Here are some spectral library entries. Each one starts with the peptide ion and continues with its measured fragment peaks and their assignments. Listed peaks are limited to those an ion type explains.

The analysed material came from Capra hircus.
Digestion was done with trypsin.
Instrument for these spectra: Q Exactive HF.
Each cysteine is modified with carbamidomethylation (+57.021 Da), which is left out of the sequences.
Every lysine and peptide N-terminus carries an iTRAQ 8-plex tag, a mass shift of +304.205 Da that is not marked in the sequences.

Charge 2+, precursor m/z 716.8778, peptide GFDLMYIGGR
104.053 21 Imm-M
112.087 18 Imm-R-NH3
136.076 47 Imm-Y
158.093 28 y1-NH3
175.119 43 y1
245.132 13 LM internal
272.137 19 y3-NH3
289.163 21 y3
362.232 27 b1
385.221 15 y4-NH3
402.246 21 y4
408.196 11 LMY internal
481.304 10 a2
548.278 10 y5-NH3
565.313 15 y5
624.326 59 b3
696.352 16 y6
737.411 44 b4
809.435 100 y7
868.456 37 b5
924.454 17 y8
1031.511 12 b6
1071.531 14 y9
Probability correct: 99%